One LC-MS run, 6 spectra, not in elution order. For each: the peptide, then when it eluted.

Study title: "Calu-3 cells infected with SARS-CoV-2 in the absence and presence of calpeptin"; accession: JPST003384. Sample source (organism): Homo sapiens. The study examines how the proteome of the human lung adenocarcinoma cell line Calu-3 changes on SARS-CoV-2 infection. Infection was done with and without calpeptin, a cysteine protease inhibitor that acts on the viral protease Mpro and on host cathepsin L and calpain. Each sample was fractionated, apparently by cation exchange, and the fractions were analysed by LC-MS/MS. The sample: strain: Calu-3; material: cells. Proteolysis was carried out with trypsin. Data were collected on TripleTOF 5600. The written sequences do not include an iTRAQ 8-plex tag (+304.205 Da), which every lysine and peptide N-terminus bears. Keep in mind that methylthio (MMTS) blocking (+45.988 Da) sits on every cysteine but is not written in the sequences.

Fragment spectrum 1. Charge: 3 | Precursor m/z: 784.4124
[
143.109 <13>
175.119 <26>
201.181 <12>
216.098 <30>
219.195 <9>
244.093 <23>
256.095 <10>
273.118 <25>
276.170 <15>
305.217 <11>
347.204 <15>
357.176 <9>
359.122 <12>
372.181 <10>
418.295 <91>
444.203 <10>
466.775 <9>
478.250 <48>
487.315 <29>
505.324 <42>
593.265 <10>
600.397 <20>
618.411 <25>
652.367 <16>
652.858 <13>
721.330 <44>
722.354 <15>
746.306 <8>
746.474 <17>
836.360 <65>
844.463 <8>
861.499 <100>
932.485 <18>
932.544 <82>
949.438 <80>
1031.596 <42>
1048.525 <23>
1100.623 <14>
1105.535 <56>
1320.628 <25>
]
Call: LSLQDAVSQGVIDQDMATR [0.99]
Ions assigned: y1 = 175.119, int. SQ = 216.098, int. QD = 244.093, int. SQG = 273.118, y2 = 276.170, y3 = 347.204, int. LQD = 357.176, int. DQD = 359.122, b1 = 418.295, y4 = 478.250, b2-H2O = 487.315, b2 = 505.324, y5 = 593.265, b3-H2O = 600.397, b3 = 618.411, y6 = 721.330, b4 = 746.474, y7 = 836.360, b5-NH3 = 844.463, b5 = 861.499, b6 = 932.544, y8 = 949.438, b7 = 1031.596, y9 = 1048.525, b8-H2O = 1100.623, y10 = 1105.535, y12 = 1320.628
Retention time: 54.0 min

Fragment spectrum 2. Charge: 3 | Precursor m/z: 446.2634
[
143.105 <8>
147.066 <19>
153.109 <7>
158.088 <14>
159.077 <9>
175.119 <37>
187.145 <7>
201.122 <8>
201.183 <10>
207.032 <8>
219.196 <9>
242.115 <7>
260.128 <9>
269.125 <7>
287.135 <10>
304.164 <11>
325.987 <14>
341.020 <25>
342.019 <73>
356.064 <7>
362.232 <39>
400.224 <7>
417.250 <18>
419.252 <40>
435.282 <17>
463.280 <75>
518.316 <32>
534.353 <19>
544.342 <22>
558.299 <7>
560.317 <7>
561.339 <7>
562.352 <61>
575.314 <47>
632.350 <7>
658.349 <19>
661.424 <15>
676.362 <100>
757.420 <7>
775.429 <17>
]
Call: GTVVTGTLER [0.99]
Ions assigned: int. TG = 159.077, y1 = 175.119, int. TV = 201.122, y2-NH3 = 287.135, y2 = 304.164, b1 = 362.232, y3-NH3 = 400.224, y3 = 417.250, a2 = 435.282, b2 = 463.280, a3 = 534.353, b3-H2O = 544.342, b3 = 562.352, y5 = 575.314, y6-H2O = 658.349, b4 = 661.424, y6 = 676.362, y7-H2O = 757.420, y7 = 775.429
Retention time: 36.2 min

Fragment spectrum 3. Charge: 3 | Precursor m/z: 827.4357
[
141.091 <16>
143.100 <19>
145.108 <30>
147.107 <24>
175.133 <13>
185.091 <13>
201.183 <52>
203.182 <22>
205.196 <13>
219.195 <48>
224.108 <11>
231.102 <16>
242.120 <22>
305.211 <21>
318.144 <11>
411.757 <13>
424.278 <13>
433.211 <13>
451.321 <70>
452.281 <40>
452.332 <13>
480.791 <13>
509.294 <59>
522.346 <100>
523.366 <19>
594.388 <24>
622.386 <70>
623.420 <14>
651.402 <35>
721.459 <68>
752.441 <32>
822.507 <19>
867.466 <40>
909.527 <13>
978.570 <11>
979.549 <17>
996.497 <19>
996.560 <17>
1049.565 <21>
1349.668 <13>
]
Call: FGIVTSSAGTGTTEDTEAK [0.99]
Ions assigned: whole tag = 305.211, a1 = 424.278, y1 = 451.321, b1 = 452.281, b2 = 509.294, y2 = 522.346, a3 = 594.388, b3 = 622.386, y3 = 651.402, b4 = 721.459, y4 = 752.441, b5 = 822.507, y5 = 867.466, b6 = 909.527, b7-H2O = 978.570, y6 = 996.497, b7 = 996.560
Retention time: 44.5 min

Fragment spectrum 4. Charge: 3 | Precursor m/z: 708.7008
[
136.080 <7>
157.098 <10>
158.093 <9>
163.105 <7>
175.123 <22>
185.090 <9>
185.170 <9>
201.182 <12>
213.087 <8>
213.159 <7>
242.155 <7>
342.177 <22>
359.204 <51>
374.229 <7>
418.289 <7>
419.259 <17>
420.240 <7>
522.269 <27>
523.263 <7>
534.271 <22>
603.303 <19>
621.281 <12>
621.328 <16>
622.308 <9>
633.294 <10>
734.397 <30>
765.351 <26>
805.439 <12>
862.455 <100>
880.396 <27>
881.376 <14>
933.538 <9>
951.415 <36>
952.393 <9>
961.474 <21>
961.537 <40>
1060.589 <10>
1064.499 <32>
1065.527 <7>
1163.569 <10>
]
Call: NDSLAGVVIADNEYPSR [0.99]
Ions assigned: int. GV = 157.098, y1-NH3 = 158.093, int. PS = 185.090, int. VI = 213.159, y3-NH3 = 342.177, y3 = 359.204, b1 = 419.259, y4 = 522.269, b3-H2O = 603.303, y5-H2O = 633.294, b4 = 734.397, y6 = 765.351, b5 = 805.439, b6 = 862.455, y8 = 951.415, b7 = 961.537, b8 = 1060.589, y9 = 1064.499, y10 = 1163.569
Retention time: 47.9 min

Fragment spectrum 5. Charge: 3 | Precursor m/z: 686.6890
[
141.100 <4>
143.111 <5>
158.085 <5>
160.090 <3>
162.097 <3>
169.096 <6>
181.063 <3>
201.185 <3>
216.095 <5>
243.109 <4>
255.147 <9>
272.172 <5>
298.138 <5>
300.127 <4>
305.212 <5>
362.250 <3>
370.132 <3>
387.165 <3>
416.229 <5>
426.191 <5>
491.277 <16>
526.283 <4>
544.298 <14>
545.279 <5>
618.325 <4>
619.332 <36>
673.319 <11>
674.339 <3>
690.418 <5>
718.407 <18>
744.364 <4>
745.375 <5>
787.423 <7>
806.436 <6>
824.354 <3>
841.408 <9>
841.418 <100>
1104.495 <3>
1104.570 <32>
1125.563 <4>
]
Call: GEQVSQNGLPAEQGSPR [0.99]
Ions assigned: int. PA = 169.096, int. QN = 243.109, y2-NH3 = 255.147, y2 = 272.172, int. PAE = 298.138, whole tag = 305.212, int. SQNG = 387.165, y4 = 416.229, b2 = 491.277, y5-H2O = 526.283, b3 = 619.332, y6 = 673.319, b4 = 718.407, y7 = 744.364, b5-H2O = 787.423, y8 = 841.418, b8 = 1104.570, y11 = 1125.563
Retention time: 32.1 min

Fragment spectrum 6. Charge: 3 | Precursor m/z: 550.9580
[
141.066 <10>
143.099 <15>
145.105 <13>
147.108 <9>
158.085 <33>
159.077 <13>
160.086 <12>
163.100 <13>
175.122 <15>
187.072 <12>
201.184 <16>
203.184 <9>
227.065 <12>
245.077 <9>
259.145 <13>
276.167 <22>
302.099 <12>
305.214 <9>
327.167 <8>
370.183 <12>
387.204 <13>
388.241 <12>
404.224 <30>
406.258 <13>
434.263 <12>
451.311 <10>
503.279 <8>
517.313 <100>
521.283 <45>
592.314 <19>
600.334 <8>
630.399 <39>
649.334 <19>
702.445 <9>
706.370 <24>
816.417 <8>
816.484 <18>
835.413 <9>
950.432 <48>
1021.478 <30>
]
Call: TDAGGEDAILQTR [0.99]
Ions assigned: int. DA-CO = 159.077, y1 = 175.122, int. DA = 187.072, int. ED-H2O = 227.065, int. ED = 245.077, y2-NH3 = 259.145, y2 = 276.167, int. GED = 302.099, whole tag = 305.214, y3-NH3 = 387.204, y3 = 404.224, b1 = 406.258, b2-H2O = 503.279, y4 = 517.313, b2 = 521.283, b3 = 592.314, y5 = 630.399, b4 = 649.334, b5 = 706.370, b6 = 835.413, b7 = 950.432, b8 = 1021.478
Retention time: 37.6 min